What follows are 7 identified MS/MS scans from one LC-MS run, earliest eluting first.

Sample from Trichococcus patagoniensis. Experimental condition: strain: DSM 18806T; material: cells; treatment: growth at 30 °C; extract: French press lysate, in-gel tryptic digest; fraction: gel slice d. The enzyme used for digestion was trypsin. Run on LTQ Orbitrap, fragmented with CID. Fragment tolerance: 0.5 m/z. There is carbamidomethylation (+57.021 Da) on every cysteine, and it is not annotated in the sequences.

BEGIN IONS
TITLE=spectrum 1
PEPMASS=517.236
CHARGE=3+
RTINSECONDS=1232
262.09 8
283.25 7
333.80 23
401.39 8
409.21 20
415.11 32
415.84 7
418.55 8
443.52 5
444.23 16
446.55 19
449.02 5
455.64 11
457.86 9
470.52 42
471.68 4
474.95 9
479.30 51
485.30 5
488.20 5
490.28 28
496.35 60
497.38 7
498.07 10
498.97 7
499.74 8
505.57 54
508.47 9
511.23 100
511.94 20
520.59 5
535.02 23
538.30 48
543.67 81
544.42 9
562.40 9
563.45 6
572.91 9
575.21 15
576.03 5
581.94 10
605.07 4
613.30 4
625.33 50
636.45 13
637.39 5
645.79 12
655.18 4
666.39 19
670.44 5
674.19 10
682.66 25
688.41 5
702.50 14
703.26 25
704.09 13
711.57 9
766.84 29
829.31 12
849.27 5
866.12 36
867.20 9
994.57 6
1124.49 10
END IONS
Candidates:
- QGDYEQYKEFSR | 99%
Interpreted peaks: 262.09 y2, 409.21 y3, 538.30 y4, 666.39 y5, 333.80 y5 2+, 829.31 y6, 415.11 y6 2+, 479.30 y7 2+, 543.67 y8 2+, 625.33 y9 2+, 682.66 y10 2+, 455.64 y10 3+, 711.57 y11 2+, 474.95 y11 3+, 688.41 b11 2+, 535.02 y8-H2O 2+, 702.50 y11-H2O 2+, 283.25 b3-H2O, 575.21 b5-H2O, 994.57 b8-H2O, 562.40 b9-H2O 2+, 511.23 parent-H2O 3+, 576.03 b5-H2O isotope

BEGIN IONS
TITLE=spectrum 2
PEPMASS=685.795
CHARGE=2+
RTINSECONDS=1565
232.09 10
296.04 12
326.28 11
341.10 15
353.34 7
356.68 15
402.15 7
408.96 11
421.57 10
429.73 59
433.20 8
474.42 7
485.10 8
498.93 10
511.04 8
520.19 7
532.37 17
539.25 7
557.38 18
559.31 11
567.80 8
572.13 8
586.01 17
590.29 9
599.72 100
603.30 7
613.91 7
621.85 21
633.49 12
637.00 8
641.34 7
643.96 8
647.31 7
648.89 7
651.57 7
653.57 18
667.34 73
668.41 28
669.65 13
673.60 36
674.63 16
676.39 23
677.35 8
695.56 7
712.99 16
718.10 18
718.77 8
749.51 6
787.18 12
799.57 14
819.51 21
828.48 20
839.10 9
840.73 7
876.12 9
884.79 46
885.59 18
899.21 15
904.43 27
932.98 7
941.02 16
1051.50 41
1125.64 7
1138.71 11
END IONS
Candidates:
- TAM[Oxidation]FGEDANWGR | 99%
Interpreted peaks: 232.09 y2, 532.37 y4, 603.30 y5, 904.43 y8, 1051.50 y9, 599.72 y10 2+

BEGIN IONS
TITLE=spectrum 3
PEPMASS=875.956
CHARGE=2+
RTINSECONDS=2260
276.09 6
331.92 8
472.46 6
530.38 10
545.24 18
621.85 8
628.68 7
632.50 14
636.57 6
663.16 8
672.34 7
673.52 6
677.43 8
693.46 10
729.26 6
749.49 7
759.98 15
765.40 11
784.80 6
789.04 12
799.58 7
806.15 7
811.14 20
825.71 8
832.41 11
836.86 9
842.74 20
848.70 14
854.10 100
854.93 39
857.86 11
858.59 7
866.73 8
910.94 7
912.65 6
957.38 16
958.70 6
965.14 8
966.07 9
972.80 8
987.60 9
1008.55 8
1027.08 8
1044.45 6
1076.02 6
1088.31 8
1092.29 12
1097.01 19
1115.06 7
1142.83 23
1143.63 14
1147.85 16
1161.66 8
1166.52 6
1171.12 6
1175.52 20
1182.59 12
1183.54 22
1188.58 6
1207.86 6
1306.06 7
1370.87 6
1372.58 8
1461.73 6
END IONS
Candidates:
- STFLTITGGLQSPSEGR | 90%
Interpreted peaks: 545.24 y5, 632.50 y6, 987.60 y10, 832.41 y16 2+, 663.16 b6, 912.65 y9-H2O, 1183.54 y12-H2O, 1188.58 b12-H2O

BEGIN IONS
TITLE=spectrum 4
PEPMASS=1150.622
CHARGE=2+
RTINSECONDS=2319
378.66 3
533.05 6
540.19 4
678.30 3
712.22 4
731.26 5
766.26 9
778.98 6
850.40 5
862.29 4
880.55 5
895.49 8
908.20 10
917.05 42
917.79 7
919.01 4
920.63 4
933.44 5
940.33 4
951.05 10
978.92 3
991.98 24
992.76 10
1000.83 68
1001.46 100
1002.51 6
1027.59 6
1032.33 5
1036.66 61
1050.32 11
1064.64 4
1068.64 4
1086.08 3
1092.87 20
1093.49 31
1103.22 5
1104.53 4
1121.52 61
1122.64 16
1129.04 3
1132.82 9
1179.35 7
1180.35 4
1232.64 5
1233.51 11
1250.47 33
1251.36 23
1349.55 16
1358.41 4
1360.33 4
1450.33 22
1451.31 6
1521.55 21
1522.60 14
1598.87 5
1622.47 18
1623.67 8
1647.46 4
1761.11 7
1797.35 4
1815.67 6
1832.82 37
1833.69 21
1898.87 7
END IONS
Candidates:
- DIAPAPLTATVEPEELLHQQK | 90%
Interpreted peaks: 540.19 y4, 766.26 y6, 895.49 y7, 1121.52 y9, 1250.47 y10, 1349.55 y11, 1450.33 y12, 1521.55 y13, 1622.47 y14, 1832.82 y16, 917.05 y16 2+, 1001.46 y18 2+, 1036.66 y19 2+, 1093.49 y20 2+, 678.30 b7, 850.40 b9, 951.05 b10, 1050.32 b11, 1179.35 b12, 1647.46 b16, 1233.51 y10-NH3, 1815.67 y16-NH3, 991.98 y18-H2O 2+, 933.44 b10-H2O, 1032.33 b11-H2O, 1122.64 y9 isotope, 1180.35 b12 isotope, 1251.36 y10 isotope, 1451.31 y12 isotope, 1522.60 y13 isotope, 1833.69 y16 isotope

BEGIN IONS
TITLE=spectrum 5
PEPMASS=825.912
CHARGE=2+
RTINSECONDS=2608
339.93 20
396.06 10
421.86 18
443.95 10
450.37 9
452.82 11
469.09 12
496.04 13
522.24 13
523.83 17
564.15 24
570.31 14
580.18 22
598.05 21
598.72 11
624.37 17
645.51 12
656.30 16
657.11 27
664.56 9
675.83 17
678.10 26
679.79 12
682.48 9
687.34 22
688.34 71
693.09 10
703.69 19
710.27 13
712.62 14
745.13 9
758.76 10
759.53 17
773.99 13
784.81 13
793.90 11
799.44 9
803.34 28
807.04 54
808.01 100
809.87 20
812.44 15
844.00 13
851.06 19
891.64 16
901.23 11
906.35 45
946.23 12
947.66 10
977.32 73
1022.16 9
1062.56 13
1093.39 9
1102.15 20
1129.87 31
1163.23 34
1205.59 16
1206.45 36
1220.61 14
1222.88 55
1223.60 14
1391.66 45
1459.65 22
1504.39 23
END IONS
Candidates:
- MQNGGWAFAM[Oxidation]IPAIK | 99%
Interpreted peaks: 688.34 y6, 906.35 y8, 977.32 y9, 1163.23 y10, 1220.61 y11, 1391.66 y13, 745.13 b7, 1504.39 b14, 657.11 b6-NH3, 946.23 b9-NH3, 1206.45 b11-NH3

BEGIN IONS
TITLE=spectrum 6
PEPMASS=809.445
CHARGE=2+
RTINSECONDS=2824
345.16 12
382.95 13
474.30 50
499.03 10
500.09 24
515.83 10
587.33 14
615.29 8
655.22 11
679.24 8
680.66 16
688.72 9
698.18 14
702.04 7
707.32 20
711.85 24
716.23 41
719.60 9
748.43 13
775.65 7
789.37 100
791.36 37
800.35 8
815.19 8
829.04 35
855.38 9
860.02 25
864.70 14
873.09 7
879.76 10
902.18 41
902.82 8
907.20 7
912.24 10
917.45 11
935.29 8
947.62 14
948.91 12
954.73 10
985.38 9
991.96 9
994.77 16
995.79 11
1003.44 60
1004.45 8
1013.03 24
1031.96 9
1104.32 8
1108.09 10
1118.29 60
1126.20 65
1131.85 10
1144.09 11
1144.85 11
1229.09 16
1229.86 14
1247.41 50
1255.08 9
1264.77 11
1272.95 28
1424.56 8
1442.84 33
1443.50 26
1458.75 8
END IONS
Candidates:
- VSALEDTITTIEAVR | 99%
Interpreted peaks: 345.16 y3, 474.30 y4, 587.33 y5, 789.37 y7, 902.18 y8, 1003.44 y9, 1118.29 y10, 1247.41 y11, 680.66 y12 2+, 500.09 b5, 829.04 b8, 1443.50 b14, 985.38 y9-H2O, 698.18 b7-H2O, 912.24 b9-H2O, 716.23 b7 or y13 2+, 800.35 parent-H2O 2+, 1004.45 y9 isotope

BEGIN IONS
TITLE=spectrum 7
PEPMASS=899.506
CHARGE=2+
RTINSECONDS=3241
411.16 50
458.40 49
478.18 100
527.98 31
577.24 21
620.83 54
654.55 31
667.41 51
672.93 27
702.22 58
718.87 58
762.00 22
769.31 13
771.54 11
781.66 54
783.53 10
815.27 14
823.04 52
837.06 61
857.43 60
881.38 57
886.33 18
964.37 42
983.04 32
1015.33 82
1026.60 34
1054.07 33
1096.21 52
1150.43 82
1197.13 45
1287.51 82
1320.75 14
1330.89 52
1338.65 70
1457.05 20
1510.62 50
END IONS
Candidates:
- MSQLPLIEAITQGQLR | 90%
Interpreted peaks: 702.22 y6, 815.27 y7, 886.33 y8, 1015.33 y9, 1338.65 y12, 1510.62 b14